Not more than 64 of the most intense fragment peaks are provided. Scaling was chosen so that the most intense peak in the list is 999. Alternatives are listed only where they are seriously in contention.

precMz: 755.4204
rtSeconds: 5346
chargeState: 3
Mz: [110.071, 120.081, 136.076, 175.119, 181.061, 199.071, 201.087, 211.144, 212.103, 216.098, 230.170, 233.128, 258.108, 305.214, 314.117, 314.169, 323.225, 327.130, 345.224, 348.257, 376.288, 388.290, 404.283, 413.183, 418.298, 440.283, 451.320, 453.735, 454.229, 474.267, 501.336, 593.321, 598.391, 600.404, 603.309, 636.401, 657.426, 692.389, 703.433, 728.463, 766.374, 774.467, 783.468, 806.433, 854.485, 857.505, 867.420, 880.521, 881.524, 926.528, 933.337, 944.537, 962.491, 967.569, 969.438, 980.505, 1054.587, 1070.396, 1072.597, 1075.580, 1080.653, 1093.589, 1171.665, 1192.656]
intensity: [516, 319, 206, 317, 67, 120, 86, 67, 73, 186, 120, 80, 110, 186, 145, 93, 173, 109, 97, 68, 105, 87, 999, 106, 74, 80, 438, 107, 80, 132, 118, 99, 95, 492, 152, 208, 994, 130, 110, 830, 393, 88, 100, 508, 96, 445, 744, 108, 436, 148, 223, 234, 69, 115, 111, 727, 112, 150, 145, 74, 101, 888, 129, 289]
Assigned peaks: immonium Y = 136.076, y1 = 175.119, internal AE = 201.087, internal SQ = 216.098, internal GAE = 258.108, tag ion = 305.214, y3 = 345.224, a1 = 376.288, b1 = 404.283, internal PVGAE = 454.229, y4 = 474.267, b2 = 501.336, b3 = 600.404, y5 = 603.309, b4 = 657.426, b5 = 728.463, y6 = 766.374, b6 = 857.505, y7 = 867.420, b7-H2O = 926.528, b7 = 944.537, y8-H2O = 962.491, y8 = 980.505, b8-H2O = 1054.587, b8 = 1072.597, y9-H2O = 1075.580, y9 = 1093.589, b9 = 1171.665, y10 = 1192.656
Top candidate: (tmtpro)-VPVGAESQVLLTYEEVAR (high, 99%)
Modifications: a TMTpro tag on the N-terminus
Molecular formula: C95[13C]7H167N23[15N]2O32
Calculated mass: 2263.2385 Da
Mass error: +0.4 ppm
Cleavages seen: 16 of 17
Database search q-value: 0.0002
Observed mass: 2263.239 Da
Order taken from the database: V16-A17

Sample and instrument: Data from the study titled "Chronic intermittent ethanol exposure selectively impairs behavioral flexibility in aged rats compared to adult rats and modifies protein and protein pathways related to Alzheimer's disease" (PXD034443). Organism of origin: Rattus norvegicus. Recorded for this sample: material: hippocampus; time: young adult (8 weeks old at start); tmt mix: ethanol gavage and water gavage rats; fraction: 22. Proteolytic enzyme: trypsin. Data acquired on Q Exactive HF.